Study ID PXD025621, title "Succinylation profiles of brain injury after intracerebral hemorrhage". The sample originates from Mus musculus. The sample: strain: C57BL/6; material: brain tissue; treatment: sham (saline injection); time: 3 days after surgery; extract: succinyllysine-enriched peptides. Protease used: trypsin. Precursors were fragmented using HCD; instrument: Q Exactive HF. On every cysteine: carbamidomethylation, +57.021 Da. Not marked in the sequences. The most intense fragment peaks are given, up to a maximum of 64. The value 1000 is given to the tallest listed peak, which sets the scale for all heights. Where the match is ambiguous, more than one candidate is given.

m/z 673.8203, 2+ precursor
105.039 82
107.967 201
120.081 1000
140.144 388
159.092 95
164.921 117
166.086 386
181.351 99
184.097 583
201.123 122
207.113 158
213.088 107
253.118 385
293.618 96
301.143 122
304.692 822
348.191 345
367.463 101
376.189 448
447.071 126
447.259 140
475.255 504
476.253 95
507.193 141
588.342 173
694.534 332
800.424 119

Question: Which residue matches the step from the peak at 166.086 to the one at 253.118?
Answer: That is a gap of 87.032, so it matches serine (S) (residue mass 87.032).

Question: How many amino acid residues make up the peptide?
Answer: 10 amino acid residues.

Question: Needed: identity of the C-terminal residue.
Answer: F = phenylalanine.

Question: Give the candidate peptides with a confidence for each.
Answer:
1. K(succ)FVIPDFM(ox)SF, probable

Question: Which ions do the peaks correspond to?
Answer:
120.081	imm F
166.086	y1
201.123	a1
213.088	int PD
253.118	y2
348.191	a2
376.189	b2
447.259	a3
475.255	b3
507.193	int PDFM(ox)
588.342	b4
800.424	b6